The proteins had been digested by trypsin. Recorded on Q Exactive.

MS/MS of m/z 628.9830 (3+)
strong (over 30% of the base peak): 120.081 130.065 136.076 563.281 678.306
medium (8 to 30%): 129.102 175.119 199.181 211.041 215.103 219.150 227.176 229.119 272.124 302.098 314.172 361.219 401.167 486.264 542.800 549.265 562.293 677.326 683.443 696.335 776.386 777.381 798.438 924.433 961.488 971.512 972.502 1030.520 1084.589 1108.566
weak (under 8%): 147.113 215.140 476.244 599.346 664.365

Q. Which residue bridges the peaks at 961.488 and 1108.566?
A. Observed difference: 147.078. Matching residue: phenylalanine (F). Residue mass: 147.068.

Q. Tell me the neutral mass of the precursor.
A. Neutral mass: 1883.927 Da; formula: (m/z − 1.00728) × 3.

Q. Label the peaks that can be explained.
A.
Imm-F	120.08
Imm-Y	136.08
y1	175.12
b2	215.10
b3	314.17
y3	361.22
y4	476.24
y5	563.28
y6	678.31
y7	777.38
b8	798.44
y8	924.43
b9	961.49
b10	1108.57

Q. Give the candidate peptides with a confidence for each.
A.
1. VDVVKGEAYFVDSN[Deamidated]SVR, probability 0.99

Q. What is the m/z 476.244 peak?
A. m/z 476.244 is assigned as y4, that is, the last 4 residues (NSVR), charge 1+.

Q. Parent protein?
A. Dihydrolipoyl dehydrogenase (pdhD, P21880), residues 112 to 128.